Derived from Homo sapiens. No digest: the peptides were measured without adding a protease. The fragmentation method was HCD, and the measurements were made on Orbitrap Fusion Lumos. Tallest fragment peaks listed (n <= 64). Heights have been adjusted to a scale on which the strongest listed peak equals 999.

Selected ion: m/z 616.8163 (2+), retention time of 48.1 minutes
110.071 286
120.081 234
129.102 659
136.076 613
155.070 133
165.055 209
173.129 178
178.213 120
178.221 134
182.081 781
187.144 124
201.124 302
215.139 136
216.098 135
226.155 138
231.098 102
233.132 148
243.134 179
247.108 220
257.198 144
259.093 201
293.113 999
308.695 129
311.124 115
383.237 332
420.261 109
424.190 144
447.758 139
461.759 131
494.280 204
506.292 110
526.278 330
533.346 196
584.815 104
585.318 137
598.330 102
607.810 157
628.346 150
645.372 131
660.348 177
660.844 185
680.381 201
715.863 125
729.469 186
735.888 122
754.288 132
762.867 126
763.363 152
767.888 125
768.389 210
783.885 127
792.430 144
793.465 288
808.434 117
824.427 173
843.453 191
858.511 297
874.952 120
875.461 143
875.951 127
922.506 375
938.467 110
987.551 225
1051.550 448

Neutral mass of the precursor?
First m/z − 1.00728, then × 2: 1231.618 Da.

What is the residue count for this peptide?
The peptide is 9 residues long.

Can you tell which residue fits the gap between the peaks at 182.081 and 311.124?
Gap: 129.043 | Match: glutamate (E) | Residue mass: 129.043

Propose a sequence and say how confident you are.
{"KKYLM(+15.99)IEEY": 0.99}

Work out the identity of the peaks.
293.113 y2-H2O, 182.081 y1, 136.076 imm Y, 1051.550 b8, 922.506 b7, 526.278 b8++, 858.511 b7-CH4SO, 793.465 b6, 987.551 b8-CH4SO, 680.381 b5, 533.346 b4, 729.469 b6-CH4SO, 607.810 prec-H2O++, 424.190 int(YLM(+15.99)), 257.198 b2, 585.318 prec-CH4SO++ iso1, 461.759 b7++, 311.124 y2, 420.261 b3, 584.815 prec-CH4SO++

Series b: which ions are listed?
b2, b3, b4, b5, b6, b7 and b8.

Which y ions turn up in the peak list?
y1 and y2.

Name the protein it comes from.
BAG family molecular chaperone regulator 3 (BAG3, O95817), residues 449 to 457.